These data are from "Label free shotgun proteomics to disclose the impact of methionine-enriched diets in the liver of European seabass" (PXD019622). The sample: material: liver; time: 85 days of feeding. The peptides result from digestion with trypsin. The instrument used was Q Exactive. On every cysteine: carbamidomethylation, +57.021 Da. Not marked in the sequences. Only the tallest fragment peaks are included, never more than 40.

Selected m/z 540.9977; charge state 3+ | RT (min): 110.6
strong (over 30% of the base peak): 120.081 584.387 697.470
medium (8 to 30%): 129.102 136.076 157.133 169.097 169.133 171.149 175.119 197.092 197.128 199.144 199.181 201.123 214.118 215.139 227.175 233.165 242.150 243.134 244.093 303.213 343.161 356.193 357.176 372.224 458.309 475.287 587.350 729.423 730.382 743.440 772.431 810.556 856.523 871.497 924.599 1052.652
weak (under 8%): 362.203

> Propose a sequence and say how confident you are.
{"VNEILQNILPALKR": "secure, 99%"}

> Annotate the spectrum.
175.119 -> y1, 197.092 -> b2-NH3, 214.118 -> b2, 303.213 -> y2, 343.161 -> b3, 356.193 -> int(LQN), 357.176 -> int(NEI), 584.387 -> y5, 697.470 -> y6, 810.556 -> y7, 924.599 -> y8, 1052.652 -> y9

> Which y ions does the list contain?
y1, y2, y5, y6, y7, y8 and y9.

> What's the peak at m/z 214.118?
The peak at m/z 214.118 is the ion b2, which here means the first 2 residues (VN), charge 1+.